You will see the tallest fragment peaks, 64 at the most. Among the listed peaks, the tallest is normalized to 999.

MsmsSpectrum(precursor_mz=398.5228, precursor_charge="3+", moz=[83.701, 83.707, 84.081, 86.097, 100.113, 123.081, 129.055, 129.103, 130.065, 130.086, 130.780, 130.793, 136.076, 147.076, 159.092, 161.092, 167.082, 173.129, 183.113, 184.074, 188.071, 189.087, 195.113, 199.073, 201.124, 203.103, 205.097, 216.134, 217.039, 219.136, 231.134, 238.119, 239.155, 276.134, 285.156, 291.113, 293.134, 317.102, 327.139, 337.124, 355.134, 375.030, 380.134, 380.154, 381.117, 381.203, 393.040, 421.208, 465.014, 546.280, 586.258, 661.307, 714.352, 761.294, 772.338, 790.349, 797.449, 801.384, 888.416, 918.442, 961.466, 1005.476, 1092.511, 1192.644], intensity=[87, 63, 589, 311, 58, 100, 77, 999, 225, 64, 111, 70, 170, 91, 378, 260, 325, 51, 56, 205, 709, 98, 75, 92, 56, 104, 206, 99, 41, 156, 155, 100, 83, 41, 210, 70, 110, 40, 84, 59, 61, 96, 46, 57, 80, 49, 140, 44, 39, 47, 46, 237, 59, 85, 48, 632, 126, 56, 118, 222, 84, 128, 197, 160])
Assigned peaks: 205.097 = y1, 276.134 = y2, 546.280 = y4, 661.307 = y5, 790.349 = y6, 1005.476 = y8, 1092.511 = y9, 189.087 = b2, 772.338 = y6-18, 161.092 = a2, 84.081 = immonium K-17, 159.092 = immonium W
Best match: TSSKEDRNAW, very strong
Elemental formula: C49H76N16O19
Monoisotopic mass: 1192.5473 Da
Mass error: -0.6 ppm
Matched intensity: 29%
Bond coverage: 7 of 9
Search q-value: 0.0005
Source protein: Rho guanine nucleotide exchange factor 18 (ARHGEF18, Q6ZSZ5)
Taxon: Homo sapiens
Observed mass: 1192.547 Da

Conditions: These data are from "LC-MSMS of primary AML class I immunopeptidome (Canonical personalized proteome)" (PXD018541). The sample is from Homo sapiens. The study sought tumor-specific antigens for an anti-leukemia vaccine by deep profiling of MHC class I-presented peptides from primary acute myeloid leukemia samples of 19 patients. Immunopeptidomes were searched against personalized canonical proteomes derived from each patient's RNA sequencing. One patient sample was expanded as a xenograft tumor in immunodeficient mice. Experimental condition: material: leukemic blasts; clinical group: acute myeloid leukemia; extract: MHC class I peptides. Digestion enzyme: none used. The experiment used Q Exactive HF as its mass spectrometer.